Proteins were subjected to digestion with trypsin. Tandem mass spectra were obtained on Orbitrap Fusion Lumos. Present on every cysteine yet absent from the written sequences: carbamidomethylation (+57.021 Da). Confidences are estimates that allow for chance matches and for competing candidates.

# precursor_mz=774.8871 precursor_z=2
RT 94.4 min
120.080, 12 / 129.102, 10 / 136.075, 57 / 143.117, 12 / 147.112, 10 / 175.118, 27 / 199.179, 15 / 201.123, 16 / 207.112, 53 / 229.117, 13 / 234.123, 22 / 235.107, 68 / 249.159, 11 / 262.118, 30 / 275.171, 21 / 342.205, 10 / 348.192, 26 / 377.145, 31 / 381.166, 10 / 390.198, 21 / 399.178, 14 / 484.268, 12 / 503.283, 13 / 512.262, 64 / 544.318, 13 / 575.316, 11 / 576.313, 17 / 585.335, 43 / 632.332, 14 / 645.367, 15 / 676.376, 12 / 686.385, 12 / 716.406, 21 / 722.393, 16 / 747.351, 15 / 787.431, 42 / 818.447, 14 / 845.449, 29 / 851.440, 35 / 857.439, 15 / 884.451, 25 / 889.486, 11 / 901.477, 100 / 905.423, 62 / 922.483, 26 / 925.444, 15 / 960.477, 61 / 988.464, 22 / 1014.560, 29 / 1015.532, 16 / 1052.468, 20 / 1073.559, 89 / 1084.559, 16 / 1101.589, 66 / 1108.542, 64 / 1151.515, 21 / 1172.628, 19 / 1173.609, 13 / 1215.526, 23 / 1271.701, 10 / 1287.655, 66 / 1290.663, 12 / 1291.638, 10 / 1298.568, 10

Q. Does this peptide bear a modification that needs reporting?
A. Nope.

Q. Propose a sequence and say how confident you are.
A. NFDVLDEATGLAQR
Match confidence: secure, 99%
Other contenders: none found

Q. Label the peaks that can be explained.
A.
| m/z | ion |
|---|---|
| 175.118 | y1 |
| 544.318 | y5 |
| 645.367 | y6 |
| 716.406 | y7 |
| 845.449 | y8 |
| 960.477 | y9 |
| 1073.559 | y10 |
| 1172.628 | y11 |
| 1287.655 | y12 |
| 262.118 | b2 |
| 377.145 | b3 |
| 234.123 | a2 |
| 120.080 | immonium F |

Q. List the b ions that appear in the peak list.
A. b2 and b3.

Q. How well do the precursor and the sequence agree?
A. Expected m/z 774.8863; deviation +1.1 ppm.

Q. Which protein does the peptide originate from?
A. Alkyl hydroperoxide reductase C (ahpC, P0A0B5), residues 109 to 122.

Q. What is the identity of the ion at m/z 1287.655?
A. You are looking at y12 at m/z 1287.655, which corresponds to the last 12 residues (DVLDEATGLAQR), charge 1+.